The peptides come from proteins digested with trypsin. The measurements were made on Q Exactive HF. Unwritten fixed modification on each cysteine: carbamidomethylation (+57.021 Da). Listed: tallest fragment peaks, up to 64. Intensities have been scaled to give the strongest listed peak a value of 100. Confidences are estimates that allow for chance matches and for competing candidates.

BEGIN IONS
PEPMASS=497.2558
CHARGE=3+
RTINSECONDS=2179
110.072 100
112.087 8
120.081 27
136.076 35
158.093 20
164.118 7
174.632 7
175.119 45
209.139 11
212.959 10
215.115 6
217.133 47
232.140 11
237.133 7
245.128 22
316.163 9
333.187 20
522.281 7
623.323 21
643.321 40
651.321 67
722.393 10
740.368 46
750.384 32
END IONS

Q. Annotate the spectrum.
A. y1 +R = 175.119, y2 +G = 232.140, y3 +T = 333.187, y5 +FY = 643.321, y6 +P = 740.368, b2 +HV = 237.133, b4 +RE = 522.281, b5 +E = 651.321, b6 +V = 750.384, y1-NH3 = 158.093, y2-NH3 = 215.115, y3-NH3 = 316.163, a2 = 209.139, a5 = 623.323, a6 = 722.393, int PF-CO = 217.133, int PF = 245.128, imm. H = 110.072, imm. R-NH3 = 112.087, imm. F = 120.081, imm. Y = 136.076

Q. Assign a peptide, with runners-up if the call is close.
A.
- HVREEVPFYTGR, 0.99

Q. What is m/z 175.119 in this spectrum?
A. The peak at m/z 175.119 is y1: the last residue (R), charge 1+.

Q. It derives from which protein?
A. Coproheme decarboxylase (chdC, A0A4Y3QR01, Microbacterium testaceum), residues 200 to 211.